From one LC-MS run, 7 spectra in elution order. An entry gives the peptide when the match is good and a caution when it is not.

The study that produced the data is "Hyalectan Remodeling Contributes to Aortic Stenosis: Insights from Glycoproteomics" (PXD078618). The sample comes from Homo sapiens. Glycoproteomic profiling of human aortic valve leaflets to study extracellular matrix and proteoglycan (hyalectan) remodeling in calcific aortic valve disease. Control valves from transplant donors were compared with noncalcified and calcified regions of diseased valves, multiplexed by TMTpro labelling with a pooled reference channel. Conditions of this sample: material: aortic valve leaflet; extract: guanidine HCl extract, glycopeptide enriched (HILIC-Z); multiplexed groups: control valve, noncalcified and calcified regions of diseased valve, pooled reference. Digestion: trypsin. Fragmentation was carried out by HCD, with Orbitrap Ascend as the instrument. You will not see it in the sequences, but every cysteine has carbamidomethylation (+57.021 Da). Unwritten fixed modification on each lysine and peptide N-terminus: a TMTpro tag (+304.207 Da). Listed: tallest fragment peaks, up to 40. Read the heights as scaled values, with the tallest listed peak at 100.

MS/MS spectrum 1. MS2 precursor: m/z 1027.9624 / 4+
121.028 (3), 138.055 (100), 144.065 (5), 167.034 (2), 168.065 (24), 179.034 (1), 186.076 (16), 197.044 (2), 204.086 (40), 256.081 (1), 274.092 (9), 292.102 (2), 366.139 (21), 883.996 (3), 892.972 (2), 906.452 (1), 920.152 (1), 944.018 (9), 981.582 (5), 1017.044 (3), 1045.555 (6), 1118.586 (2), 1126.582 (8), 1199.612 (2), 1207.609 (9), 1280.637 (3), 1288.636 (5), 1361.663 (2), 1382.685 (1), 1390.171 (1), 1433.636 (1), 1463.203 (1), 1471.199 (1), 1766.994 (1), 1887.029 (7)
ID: no confident match

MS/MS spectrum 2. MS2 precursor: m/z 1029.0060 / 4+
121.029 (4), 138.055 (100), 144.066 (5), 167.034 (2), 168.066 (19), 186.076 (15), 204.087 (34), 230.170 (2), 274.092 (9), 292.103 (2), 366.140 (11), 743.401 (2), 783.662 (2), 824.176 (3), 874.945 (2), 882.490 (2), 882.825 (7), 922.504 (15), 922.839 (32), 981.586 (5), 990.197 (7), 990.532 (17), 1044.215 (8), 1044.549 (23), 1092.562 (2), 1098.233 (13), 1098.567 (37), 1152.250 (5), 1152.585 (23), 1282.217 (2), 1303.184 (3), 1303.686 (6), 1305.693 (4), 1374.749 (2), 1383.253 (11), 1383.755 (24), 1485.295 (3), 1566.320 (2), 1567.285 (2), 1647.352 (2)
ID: not identified

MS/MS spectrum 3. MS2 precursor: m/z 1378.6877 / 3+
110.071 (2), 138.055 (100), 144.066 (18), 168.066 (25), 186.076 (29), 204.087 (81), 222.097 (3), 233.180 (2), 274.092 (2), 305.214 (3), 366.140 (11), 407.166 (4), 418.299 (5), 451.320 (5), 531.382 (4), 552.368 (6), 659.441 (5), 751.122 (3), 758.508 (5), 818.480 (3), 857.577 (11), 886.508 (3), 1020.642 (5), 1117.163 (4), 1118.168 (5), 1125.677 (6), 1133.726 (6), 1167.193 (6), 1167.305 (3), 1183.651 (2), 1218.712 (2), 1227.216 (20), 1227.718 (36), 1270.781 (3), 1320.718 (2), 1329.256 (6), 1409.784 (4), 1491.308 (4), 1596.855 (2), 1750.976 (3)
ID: LLQVVYLHSNNITK, glycosylated (about 1882 Da of glycan, composition uncertain), taking the precursor as the M+2 isotope peak
Confidence: 0.90
Fragment annotation: HexNAc fragment oxonium (138.055), HexNAc oxonium (204.087), Y1++ M+1 (1227.718), HexNAc-H2O oxonium (186.076), HexNAc-2H2O oxonium (168.066), Y1++ (1227.216), HexNAc fragment oxonium (144.066), HexHexNAc oxonium (366.140), b5 (857.577), Y0++ (1125.677), b7 (1133.726), y2 (552.368), b4 (758.508), b3 (659.441), b6 (1020.642), b1 (418.299), y1 (451.320), Y3++ (1409.784), b2 (531.382), b8 (1270.781), tag ion (305.214), Y1+++ (818.480), NeuAc-H2O oxonium (274.092), immonium H (110.071)

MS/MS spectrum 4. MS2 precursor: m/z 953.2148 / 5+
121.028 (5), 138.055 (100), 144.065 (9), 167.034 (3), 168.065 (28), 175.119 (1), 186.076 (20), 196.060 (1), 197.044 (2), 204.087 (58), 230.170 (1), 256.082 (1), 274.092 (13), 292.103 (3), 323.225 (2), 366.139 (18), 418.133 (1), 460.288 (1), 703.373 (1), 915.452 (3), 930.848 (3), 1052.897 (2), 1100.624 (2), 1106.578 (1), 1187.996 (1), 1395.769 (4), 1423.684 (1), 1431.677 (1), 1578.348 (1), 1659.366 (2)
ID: unassigned

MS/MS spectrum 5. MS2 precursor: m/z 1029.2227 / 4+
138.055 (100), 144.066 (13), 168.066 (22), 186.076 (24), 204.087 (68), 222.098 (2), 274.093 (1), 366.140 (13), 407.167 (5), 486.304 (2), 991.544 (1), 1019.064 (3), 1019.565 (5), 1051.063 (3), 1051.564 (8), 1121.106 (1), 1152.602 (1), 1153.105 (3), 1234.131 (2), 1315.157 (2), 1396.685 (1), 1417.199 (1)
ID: not identified

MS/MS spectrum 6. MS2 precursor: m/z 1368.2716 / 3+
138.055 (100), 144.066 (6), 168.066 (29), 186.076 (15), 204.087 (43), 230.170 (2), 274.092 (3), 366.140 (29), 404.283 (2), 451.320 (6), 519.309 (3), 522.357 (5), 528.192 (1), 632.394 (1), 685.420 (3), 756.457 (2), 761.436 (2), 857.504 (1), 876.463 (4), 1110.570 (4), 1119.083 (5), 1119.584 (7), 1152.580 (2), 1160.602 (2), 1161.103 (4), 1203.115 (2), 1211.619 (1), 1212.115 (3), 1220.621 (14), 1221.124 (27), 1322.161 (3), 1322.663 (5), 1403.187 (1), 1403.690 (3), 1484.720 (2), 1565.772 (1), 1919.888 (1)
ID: VDLEDFEN[Glycan:HexNAc2Hex9]NTAYAK picked at isotope +1
Confidence: 0.90
Source protein: Microfibril-associated glycoprotein 4 (MFAP4, P55083) | Location: 130-143
Fragment annotation: HexNAc fragment oxonium (138.055), HexNAc oxonium (204.087), HexHexNAc oxonium (366.140), HexNAc-2H2O oxonium (168.066), Y1++ M+1 (1221.124), HexNAc-H2O oxonium (186.076), Y1++ (1220.621), Y0++ M+1 (1119.584), HexNAc fragment oxonium (144.066), y1 (451.320), Y2++ M+1 (1322.663), Y0++ (1119.083), y2 (522.357), b5 (876.463), y3 (685.420), b2 (519.309), Y2++ (1322.161), Y3++ M+1 (1403.690), b1 (404.283), b4 (761.436), y4 (756.457), b7 (1152.580), y5 (857.504), Hex2HexNAc oxonium (528.192), Y3++ (1403.187), b3 (632.394)

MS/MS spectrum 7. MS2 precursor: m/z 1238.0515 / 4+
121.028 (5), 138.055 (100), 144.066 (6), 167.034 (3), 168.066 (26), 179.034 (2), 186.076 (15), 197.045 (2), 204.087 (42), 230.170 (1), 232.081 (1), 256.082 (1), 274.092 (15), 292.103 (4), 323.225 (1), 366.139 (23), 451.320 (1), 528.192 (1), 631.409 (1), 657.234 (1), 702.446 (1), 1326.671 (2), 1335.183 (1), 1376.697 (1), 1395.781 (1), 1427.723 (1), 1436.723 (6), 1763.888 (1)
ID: unknown